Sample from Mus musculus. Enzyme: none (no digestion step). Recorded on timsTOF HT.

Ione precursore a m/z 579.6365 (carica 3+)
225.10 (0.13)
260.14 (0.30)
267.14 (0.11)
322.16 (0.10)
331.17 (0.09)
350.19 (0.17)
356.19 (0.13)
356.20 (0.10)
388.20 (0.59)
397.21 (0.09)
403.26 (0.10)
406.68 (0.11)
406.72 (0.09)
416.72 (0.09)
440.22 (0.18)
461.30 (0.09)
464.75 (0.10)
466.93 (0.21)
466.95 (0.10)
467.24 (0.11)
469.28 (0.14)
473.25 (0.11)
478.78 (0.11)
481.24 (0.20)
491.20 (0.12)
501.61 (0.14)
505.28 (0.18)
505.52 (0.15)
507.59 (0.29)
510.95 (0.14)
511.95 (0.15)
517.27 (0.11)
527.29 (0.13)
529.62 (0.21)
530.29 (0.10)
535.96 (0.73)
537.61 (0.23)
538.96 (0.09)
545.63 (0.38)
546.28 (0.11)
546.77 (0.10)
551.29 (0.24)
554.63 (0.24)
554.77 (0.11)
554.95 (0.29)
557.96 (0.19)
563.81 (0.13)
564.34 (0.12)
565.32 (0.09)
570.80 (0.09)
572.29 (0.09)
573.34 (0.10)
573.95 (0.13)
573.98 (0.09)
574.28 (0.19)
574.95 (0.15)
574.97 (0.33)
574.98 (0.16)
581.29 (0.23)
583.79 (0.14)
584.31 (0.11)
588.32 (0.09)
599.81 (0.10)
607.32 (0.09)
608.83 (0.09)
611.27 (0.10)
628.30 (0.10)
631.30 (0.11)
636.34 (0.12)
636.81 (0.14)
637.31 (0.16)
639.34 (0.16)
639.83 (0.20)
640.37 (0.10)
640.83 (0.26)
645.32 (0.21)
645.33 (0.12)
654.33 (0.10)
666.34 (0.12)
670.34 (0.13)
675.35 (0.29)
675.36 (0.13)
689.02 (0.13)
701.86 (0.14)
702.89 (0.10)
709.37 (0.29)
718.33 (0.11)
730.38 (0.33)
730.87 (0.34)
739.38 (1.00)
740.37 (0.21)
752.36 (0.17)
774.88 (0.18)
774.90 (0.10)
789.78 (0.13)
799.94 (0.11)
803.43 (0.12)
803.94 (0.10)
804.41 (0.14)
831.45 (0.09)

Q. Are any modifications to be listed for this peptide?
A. The answer is no.

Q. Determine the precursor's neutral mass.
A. With 1.00728 as the proton mass, (m/z − 1.00728) × 3 = 1735.888 Da.

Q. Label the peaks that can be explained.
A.
| m/z | ion |
|---|---|
| 739.38 | y15++ |
| 388.20 | b3 |
| 730.87 | y15-NH3++ |
| 730.38 | y15-H2O++ |
| 260.14 | b2 |
| 675.35 | y14++ |
| 709.37 | b14++ |
| 551.29 | b11++ |
| 645.32 | b13++ |
| 740.37 | b8-NH3 |
| 639.83 | y13++ |
| 574.28 | y12-H2O++ |
| 774.88 | b15++ |
| 505.28 | y5 |
| 440.22 | y8++ |
| 637.31 | b13-NH3++ isotope |
| 636.81 | b13-NH3++ |
| 573.95 | p-NH3+++ |
| 803.43 | y16++ |
| 666.34 | y14-H2O++ |
| 517.27 | y10-H2O++ |
| 554.77 | y11++ |

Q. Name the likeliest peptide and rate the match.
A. MKQALGGATKDMGKMLG
Probability: 99%
Other candidates: none in contention

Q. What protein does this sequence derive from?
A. Complexin-1 (Cplx1, P63040), residues 5 to 21; it is shared, with other genes numbering 1.

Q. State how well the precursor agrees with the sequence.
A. The deviation from the calculated m/z of 579.6334 is +5.4 ppm.

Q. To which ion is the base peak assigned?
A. m/z 739.38 represents y15++, namely the last 15 residues (QALGGATKDMGKMLG), charge 2+.